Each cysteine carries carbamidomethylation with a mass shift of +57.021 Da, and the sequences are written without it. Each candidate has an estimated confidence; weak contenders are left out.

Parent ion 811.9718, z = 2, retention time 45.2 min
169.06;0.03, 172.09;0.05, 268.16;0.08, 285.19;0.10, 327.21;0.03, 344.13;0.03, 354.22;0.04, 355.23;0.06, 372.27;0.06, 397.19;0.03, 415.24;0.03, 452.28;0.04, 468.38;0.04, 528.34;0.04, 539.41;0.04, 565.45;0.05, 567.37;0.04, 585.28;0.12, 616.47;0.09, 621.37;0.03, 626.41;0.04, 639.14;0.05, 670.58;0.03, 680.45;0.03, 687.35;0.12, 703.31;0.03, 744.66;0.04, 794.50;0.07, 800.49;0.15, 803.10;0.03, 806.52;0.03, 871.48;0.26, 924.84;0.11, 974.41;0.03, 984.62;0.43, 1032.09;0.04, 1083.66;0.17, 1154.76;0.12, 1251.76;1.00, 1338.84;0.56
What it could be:
1. NGLSPAVLALAWALAR: 0.99
PTMs: none; Theoretical neutral mass: 1621.9304 Da; Precursor mass error: -0.8 ppm; Intensity explained: 80%; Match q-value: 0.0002
Identified fragments: y12 at 1251.76; y13 at 1338.84; y9 at 984.62; y8 at 871.48; y10 at 1083.66; y7 at 800.49; y11 at 1154.76; y6 at 687.35; b3 at 285.19; y5 at 616.47; b3-NH3 at 268.16; b4 at 372.27; b4-NH3 at 355.23; b2 at 172.09; y12++ at 626.41; b4-H2O at 354.22; b5-NH3 at 452.28; b7-H2O at 621.37; a4 at 344.13; precursor-H2O++ at 803.10; b9-NH3 at 806.52

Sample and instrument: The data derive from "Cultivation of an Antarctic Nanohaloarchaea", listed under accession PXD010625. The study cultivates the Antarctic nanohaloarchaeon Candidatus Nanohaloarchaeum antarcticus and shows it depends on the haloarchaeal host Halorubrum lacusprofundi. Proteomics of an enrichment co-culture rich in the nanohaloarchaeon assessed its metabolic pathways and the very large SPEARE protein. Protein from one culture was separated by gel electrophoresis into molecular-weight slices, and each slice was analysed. The sample: run type: fraction series; organism: Candidatus Nanohaloarchaeum antarcticus with Halorubrum lacusprofundi (enrichment co-culture); material: cells (whole cell protein extract); extract: SDS-PAGE gel slice, in-gel trypsin digest; fraction: gel slice below 52 kDa. Protease: trypsin. The data come from Orbitrap Fusion Lumos. Fragments were measured at unit resolution, so match them within 0.5 m/z.